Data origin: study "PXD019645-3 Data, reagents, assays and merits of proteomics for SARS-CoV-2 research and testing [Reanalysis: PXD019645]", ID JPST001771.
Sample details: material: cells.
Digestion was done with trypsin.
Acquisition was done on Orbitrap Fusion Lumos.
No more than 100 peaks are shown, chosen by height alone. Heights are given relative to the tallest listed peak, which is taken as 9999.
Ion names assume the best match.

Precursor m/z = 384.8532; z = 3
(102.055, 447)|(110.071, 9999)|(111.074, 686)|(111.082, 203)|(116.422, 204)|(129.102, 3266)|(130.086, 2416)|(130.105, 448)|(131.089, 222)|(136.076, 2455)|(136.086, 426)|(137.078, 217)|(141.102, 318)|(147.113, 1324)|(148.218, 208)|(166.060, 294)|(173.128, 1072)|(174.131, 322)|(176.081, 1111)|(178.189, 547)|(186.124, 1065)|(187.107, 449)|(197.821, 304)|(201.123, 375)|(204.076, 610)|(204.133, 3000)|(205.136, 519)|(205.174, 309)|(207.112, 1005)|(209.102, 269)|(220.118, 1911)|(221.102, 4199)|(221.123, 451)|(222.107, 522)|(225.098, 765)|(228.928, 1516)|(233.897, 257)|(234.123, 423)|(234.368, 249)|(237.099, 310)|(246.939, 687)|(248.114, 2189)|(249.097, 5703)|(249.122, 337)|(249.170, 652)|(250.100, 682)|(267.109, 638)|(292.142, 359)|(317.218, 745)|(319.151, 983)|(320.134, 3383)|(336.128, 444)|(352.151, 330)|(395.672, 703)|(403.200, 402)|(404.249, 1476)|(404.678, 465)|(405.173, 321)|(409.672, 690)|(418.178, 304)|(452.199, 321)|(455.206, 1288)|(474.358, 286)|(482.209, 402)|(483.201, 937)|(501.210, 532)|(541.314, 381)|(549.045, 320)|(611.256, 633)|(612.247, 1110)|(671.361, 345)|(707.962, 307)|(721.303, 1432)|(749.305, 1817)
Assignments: 147.113 (y1+ +K) | 204.133 (y2+ +G) | 317.218 (y3+ +L) | 404.249 (y4+ +S) | 541.314 (y5+ +H) | 249.097 (b2+ +(pyro)-QH) | 320.134 (b3+ +A) | 483.201 (b4+ +Y) | 612.247 (b5+ +E) | 749.305 (b6+ +H) | 129.102 (y1-H2O+) | 130.086 (y1-NH3+) | 186.124 (y2-H2O+) | 187.107 (y2-NH3+) | 409.672 (b7-H2O++) | 221.102 (a2+) | 292.142 (a3+) | 455.206 (a4+) | 721.303 (a6+) | 173.128 (int SL-CO) | 201.123 (int SL) | 209.102 (int HA) | 225.098 (int HS) | 267.109 (int EH) | 501.210 (int HAYE) | 102.055 (imm(E)) | 110.071 (imm(H)) | 136.076 (imm(Y)) | 111.074 (imm(H) isotope) | 130.105 (y1-H2O+ isotope) | 131.089 (y1-NH3+ isotope) | 137.078 (imm(Y) isotope) | 174.131 (int SL-CO isotope) | 205.136 (y2+ isotope) | 222.107 (a2+ isotope) | 250.100 (b2+ isotope)
Possible sequences:
* (pyro)-QHAYEHSLGK - near certain, 99%
Formula: C51H73N15O16 | Calculated mass: 1151.5360 Da | Mass error: +1.6 ppm | Matched intensity: 72% | Bonds covered: 8 of 9 | Measured neutral mass: 1151.538 Da